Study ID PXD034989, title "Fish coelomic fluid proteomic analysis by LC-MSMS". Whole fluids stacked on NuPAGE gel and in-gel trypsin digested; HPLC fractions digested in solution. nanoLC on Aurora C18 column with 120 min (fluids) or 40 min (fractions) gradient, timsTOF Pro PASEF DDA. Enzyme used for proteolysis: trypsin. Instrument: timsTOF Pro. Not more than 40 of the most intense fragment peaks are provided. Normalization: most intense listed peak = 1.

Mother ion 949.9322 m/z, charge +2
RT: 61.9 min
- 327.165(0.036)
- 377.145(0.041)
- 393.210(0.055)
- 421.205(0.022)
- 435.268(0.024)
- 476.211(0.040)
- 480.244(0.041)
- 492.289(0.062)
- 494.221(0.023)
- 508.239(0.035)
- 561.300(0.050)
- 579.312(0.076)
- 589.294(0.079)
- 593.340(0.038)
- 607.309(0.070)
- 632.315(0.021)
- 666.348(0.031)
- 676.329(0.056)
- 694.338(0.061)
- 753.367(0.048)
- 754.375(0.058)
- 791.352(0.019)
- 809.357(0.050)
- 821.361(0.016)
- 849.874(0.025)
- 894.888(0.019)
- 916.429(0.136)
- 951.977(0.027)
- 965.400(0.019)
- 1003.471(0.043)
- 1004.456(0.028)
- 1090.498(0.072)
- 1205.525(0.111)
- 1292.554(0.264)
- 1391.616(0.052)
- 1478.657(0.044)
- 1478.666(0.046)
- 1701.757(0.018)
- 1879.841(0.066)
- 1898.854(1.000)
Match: LSGYSVSDSSYC(cam)TGFIR
P(correct): 99%
PTMs: carbamidomethylation on C12; Formula: C82H123N21O29S; Calculated monoisotopic mass: 1897.8516 Da; Precursor error: -0.9 ppm; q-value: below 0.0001; Source protein: Immunoglobulin heavy variable 5-3 (A0A8C1Z4H4); Location: 46-62
Marked peaks:
435.268: y3 +FIR
492.289: y4 +G
593.340: y5 +T
753.367: y6 +C(cam)
916.429: y7 +Y
1003.471: y8 +S
1090.498: y9 +S
1205.525: y10 +D
1292.554: y11 +S
1391.616: y12 +V
1478.657: y13 +S
821.361: y14(2+) +Y
849.874: y15(2+) +G
421.205: b4
508.239: b5 +S
607.309: b6 +V
694.338: b7 +S
809.357: b8 +D
589.294: b6-H2O
676.329: b7-H2O
791.352: b8-H2O
393.210: a4
480.244: a5
579.312: a6
666.348: a7
1898.854: precursor